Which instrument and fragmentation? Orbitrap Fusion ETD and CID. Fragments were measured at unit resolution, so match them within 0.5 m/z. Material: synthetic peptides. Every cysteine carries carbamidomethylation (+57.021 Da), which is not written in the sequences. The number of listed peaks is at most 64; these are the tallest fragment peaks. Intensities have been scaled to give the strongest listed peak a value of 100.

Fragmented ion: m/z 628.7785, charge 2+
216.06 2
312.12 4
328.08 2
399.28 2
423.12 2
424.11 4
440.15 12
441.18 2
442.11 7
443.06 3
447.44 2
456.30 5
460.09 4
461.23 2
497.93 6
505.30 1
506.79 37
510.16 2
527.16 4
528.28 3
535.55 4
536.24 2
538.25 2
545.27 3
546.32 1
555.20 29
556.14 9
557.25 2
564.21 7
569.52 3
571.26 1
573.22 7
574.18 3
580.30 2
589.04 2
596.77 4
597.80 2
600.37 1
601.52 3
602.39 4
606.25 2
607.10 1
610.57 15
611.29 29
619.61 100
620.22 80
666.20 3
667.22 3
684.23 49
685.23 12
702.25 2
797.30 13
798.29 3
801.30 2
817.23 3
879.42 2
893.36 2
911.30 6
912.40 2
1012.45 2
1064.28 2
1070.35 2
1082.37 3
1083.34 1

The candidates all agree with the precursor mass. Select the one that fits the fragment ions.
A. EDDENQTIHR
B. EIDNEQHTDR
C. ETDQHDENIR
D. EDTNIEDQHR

The answer is EDTNIEDQHR, option D.

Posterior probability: 99%
Peak labels: 312.12 [y2] | 440.15 [y3] | 555.20 [y4] | 684.23 [y5] | 797.30 [y6] | 911.30 [y7] | 456.30 [y7^2+] | 506.79 [y8^2+] | 564.21 [y9^2+] | 460.09 [b4] | 573.22 [b5] | 702.25 [b6] | 817.23 [b7] | 1082.37 [b9] | 666.20 [y5-H2O] | 328.08 [b3-H2O] | 442.11 [b4-H2O] | 545.27 [a5] | 619.61 [prec-H2O^2+] | 441.18 [y3 isotope] | 461.23 [b4 isotope] | 574.18 [b5 isotope] | 798.29 [y6 isotope] | 912.40 [y7 isotope] | 1083.34 [b9 isotope]